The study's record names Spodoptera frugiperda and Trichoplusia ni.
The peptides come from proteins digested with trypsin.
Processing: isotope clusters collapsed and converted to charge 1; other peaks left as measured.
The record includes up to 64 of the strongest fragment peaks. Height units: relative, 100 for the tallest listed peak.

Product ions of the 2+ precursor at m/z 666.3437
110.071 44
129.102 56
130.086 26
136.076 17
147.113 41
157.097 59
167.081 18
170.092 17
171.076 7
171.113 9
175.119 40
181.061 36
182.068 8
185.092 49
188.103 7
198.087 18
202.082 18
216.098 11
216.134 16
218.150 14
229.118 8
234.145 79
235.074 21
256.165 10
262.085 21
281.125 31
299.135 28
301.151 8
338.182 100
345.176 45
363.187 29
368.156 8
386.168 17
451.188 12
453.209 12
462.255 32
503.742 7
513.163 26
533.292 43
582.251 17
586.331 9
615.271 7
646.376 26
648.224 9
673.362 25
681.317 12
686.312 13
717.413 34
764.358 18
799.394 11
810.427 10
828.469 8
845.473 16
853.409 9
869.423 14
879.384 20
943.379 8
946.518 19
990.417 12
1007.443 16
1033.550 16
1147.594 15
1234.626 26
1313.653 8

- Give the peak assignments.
  y1+ +K: 147.113
y2+ +S: 234.145
y3+ +E: 363.187
y4+ +V: 462.255
y5+ +A: 533.292
y6+ +L: 646.376
y7+ +A: 717.413
y8+ +Q: 845.473
y9+ +T: 946.518
y10+ +S: 1033.550
y11+ +N: 1147.594
y12+ +S: 1234.626
b2+ +PS: 185.092
b3+ +N: 299.135
b4+ +S: 386.168
b6+ +TQ: 615.271
b7+ +A: 686.312
b8+ +L: 799.394
y1-H2O+: 129.102
y1-NH3+: 130.086
y2-H2O+: 216.134
y3-H2O+: 345.176
b2-H2O+: 167.081
b3-H2O+: 281.125
b4-H2O+: 368.156
b9-NH3+: 853.409
a2+: 157.097
AV internal: 171.113
SN internal: 202.082
VE internal: 229.118
ALA internal: 256.165
TQA internal: 301.151

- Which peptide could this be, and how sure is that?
  PSNSTQALAVESK [confident, 99%]

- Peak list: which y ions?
  y1, y2, y3, y4, y5, y6, y7, y8, y9, y10, y11 and y12.

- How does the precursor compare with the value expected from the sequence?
  That is an error of 0.0 ppm, since the calculated m/z is 666.3437.

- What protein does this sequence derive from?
  SFRICE_000875 (SFRICE_000875, A0A2H1VWQ8, Spodoptera frugiperda), residues 1025 to 1037; number of other genes with the same peptide: 1.